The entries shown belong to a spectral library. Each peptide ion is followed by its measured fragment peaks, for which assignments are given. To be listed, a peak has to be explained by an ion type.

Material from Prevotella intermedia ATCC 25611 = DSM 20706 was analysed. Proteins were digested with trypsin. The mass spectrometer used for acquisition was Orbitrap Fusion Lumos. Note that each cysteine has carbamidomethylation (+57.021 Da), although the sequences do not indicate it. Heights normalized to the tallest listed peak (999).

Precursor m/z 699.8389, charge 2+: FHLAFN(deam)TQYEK
-----
101.071 ... 23 <immonium Q>,
102.055 ... 24 <immonium E>,
110.071 ... 118 <immonium H>,
120.081 ... 77 <immonium F>,
129.102 ... 120 <y1-H2O>,
130.086 ... 58 <y1-NH3>,
136.076 ... 118 <immonium Y>,
147.113 ... 130 <y1>,
223.155 ... 52 <int(HL-CO)>,
230.114 ... 24 <int(TQ)>,
251.150 ... 93 <int(HL)>,
257.140 ... 194 <a2>,
276.155 ... 46 <y2>,
285.135 ... 999 <b2>,
345.141 ... 24 <int(N(deam)TQ)>,
398.219 ... 393 <b3>,
439.219 ... 109 <y3>,
469.257 ... 96 <b4>,
550.252 ... 23 <y4-NH3>,
567.278 ... 74 <y4>,
616.324 ... 29 <b5>,
626.305 ... 140 <y10 2+>,
668.326 ... 272 <y5>,
731.354 ... 23 <b6>,
783.351 ... 205 <y6>,
814.388 ... 23 <b7-H2O>,
930.421 ... 205 <y7>,
960.460 ... 43 <b8>,
983.448 ... 27 <y8-H2O>,
1001.458 ... 336 <y8>,
1096.534 ... 34 <y9-H2O>,
1114.542 ... 390 <y9>,
1123.519 ... 33 <b9>
-----
Estimated probability: 99%

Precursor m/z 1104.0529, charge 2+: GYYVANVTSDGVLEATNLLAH
-----
110.071 ... 73 <immonium H>,
136.076 ... 868 <immonium Y>,
156.077 ... 309 <y1>,
186.087 ... 61 <int(AN)>,
193.097 ... 129 <a2>,
214.118 ... 62 <int(NV)>,
221.092 ... 240 <b2>,
227.114 ... 267 <y2>,
235.144 ... 169 <int(YV-CO)>,
263.139 ... 99 <int(YV)>,
285.156 ... 169 <int(VAN)>,
327.134 ... 69 <int(YY)>,
334.176 ... 83 <int(YVA)>,
340.198 ... 207 <y3>,
384.156 ... 999 <b3>,
400.220 ... 75 <int(ATNL)>,
448.219 ... 69 <int(YVAN)>,
453.283 ... 99 <y4>,
455.229 ... 90 <a4>,
483.224 ... 213 <b4>,
526.266 ... 85 <a5>,
554.261 ... 126 <b5>,
567.324 ... 168 <y5>,
651.278 ... 290 <b6-NH3>,
668.305 ... 64 <b6>,
668.373 ... 218 <y6>,
739.409 ... 317 <y7>,
750.348 ... 197 <b7-NH3>,
767.374 ... 147 <b7>,
851.400 ... 80 <b8-NH3>,
868.448 ... 183 <y8>,
981.537 ... 342 <y9>,
1080.601 ... 78 <y10>,
1137.625 ... 340 <y11>,
1252.657 ... 127 <y12>,
1339.683 ... 236 <y13>,
1423.711 ... 87 <y14-NH3>,
1440.732 ... 589 <y14>,
1539.797 ... 115 <y15>,
1636.828 ... 58 <y16-NH3>,
1653.844 ... 171 <y16>,
1724.877 ... 151 <y17>
-----
Estimated probability: 99%

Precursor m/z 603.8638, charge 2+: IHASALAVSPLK
-----
86.096 ... 37 <immonium L/I>,
110.071 ... 129 <immonium H>,
129.102 ... 175 <y1-H2O>,
130.086 ... 43 <y1-NH3>,
147.113 ... 118 <y1>,
181.109 ... 30 <int(HA-CO)>,
183.149 ... 31 <int(PL-CO)>,
209.103 ... 109 <int(HA)>,
211.144 ... 24 <int(PL)>,
223.156 ... 190 <a2>,
251.150 ... 784 <b2>,
260.197 ... 28 <y2>,
322.188 ... 239 <b3>,
339.239 ... 30 <y3-H2O>,
343.198 ... 28 <int(ASAL)>,
357.250 ... 339 <y3>,
409.219 ... 35 <b4>,
416.736 ... 21 <b9-H2O 2+>,
426.272 ... 21 <y4-H2O>,
444.282 ... 247 <y4>,
462.247 ... 25 <b5-H2O>,
480.257 ... 84 <b5>,
538.316 ... 62 <y11-H2O 2+>,
543.351 ... 67 <y5>,
547.322 ... 718 <y11 2+>,
593.341 ... 55 <b6>,
594.859 ... 43 <prec-H2O 2+>,
614.388 ... 105 <y6>,
664.378 ... 76 <b7>,
727.473 ... 74 <y7>,
763.447 ... 41 <b8>,
798.508 ... 85 <y8>,
832.469 ... 48 <b9-H2O>,
850.475 ... 33 <b9>,
867.529 ... 28 <y9-H2O>,
885.541 ... 424 <y9>,
938.565 ... 34 <y10-H2O>,
947.534 ... 23 <b10>,
956.577 ... 999 <y10>
-----
Estimated probability: 99%